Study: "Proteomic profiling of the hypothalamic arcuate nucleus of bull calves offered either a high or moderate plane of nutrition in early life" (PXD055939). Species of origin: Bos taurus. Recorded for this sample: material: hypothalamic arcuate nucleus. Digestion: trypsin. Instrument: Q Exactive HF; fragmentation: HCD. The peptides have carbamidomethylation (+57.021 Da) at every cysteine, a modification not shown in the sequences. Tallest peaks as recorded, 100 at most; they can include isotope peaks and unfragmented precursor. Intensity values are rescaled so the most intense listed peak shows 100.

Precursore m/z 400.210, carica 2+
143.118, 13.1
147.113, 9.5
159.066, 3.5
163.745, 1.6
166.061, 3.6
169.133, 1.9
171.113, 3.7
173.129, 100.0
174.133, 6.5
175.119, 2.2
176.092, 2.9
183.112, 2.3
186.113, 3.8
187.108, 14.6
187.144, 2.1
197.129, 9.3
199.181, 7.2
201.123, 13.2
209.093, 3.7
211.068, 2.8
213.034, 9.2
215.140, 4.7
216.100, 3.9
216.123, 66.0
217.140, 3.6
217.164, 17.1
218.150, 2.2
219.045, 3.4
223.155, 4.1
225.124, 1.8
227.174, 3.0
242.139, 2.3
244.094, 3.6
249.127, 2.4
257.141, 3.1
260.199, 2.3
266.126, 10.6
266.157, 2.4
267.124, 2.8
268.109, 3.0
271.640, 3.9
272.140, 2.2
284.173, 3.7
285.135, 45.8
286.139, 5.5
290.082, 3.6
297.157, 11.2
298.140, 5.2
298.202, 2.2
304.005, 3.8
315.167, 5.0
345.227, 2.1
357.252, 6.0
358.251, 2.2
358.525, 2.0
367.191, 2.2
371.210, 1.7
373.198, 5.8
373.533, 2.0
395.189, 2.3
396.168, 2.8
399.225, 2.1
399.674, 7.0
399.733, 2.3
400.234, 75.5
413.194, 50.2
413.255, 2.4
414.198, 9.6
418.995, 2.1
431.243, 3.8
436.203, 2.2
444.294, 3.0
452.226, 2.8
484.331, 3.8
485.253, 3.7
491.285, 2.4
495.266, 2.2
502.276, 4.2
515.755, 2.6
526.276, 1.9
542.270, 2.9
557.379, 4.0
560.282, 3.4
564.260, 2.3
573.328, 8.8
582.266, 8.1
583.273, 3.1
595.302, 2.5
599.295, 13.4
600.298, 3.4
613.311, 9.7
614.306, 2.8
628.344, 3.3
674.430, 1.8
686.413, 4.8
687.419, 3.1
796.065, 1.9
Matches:
1) SLFHQPA (99%)
Modifications: none
Molecular formula: C37H54N10O10
Calculated mass: 798.4024 Da
Explained intensity: 36%
Backbone bonds with an ion: 4 of 6
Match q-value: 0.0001
Neutral mass: 798.405 Da
Order taken from the database: S1-L2, P6-A7
Identified fragments: 187.108 = y2 +PA, 315.167 = y3 +Q, 452.226 = y4 +H, 599.295 = y5 +F, 201.123 = b2 +SL, 485.253 = b4 +FH, 613.311 = b5 +Q, 297.157 = y3-H2O, 298.140 = y3-NH3, 582.266 = y5-NH3, 183.112 = b2-H2O, 595.302 = b5-H2O, 173.129 = a2, 413.194 = int(FHQ), 526.276 = int(LFHQ), 174.133 = a2 M+1, 414.198 = int(FHQ) M+1, 583.273 = y5-NH3 M+1, 600.298 = y5 M+1